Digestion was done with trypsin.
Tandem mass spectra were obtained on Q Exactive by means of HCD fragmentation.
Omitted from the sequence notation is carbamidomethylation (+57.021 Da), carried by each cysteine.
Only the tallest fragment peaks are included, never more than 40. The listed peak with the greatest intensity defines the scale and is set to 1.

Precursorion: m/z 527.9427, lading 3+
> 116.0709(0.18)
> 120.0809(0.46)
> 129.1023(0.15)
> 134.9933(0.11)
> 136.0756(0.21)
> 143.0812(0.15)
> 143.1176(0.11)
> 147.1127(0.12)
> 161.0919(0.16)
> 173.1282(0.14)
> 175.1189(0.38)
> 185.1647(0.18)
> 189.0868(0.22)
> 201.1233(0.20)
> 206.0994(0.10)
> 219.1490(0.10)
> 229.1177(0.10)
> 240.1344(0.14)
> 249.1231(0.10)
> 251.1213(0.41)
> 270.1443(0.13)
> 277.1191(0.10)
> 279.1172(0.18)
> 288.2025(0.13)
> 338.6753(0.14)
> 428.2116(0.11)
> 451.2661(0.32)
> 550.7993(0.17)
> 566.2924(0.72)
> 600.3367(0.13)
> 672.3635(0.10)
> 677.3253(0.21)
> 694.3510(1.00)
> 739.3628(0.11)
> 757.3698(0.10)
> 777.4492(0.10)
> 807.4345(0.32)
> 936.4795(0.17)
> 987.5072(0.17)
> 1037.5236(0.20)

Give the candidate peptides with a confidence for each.
STVGTVTEIQDYLR
Probability correct: 99%

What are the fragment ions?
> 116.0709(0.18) [?]
> 120.0809(0.46) [?]
> 129.1023(0.15) [?]
> 134.9933(0.11) [?]
> 136.0756(0.21) [imm Y]
> 143.0812(0.15) [?]
> 143.1176(0.11) [?]
> 147.1127(0.12) [?]
> 161.0919(0.16) [a2]
> 173.1282(0.14) [int TV-CO]
> 175.1189(0.38) [y1]
> 185.1647(0.18) [?]
> 189.0868(0.22) [b2]
> 201.1233(0.20) [int TV]
> 206.0994(0.10) [?]
> 219.1490(0.10) [?]
> 229.1177(0.10) [?]
> 240.1344(0.14) [?]
> 249.1231(0.10) [?]
> 251.1213(0.41) [?]
> 270.1443(0.13) [b3-H2O]
> 277.1191(0.10) [?]
> 279.1172(0.18) [?]
> 288.2025(0.13) [y2]
> 338.6753(0.14) [y5-H2O 2+]
> 428.2116(0.11) [b5-H2O]
> 451.2661(0.32) [y3]
> 550.7993(0.17) [?]
> 566.2924(0.72) [y4]
> 600.3367(0.13) [?]
> 672.3635(0.10) [?]
> 677.3253(0.21) [y5-NH3]
> 694.3510(1.00) [y5]
> 739.3628(0.11) [?]
> 757.3698(0.10) [b8-H2O]
> 777.4492(0.10) [?]
> 807.4345(0.32) [y6]
> 936.4795(0.17) [y7]
> 987.5072(0.17) [?]
> 1037.5236(0.20) [y8]

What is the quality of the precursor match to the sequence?
The m/z should be 527.9421 in theory, so the error is +1.1 ppm.

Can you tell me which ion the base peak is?
The m/z 694.3510 peak is y5, meaning the last 5 residues (QDYLR), charge 1+.

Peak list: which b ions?
b2.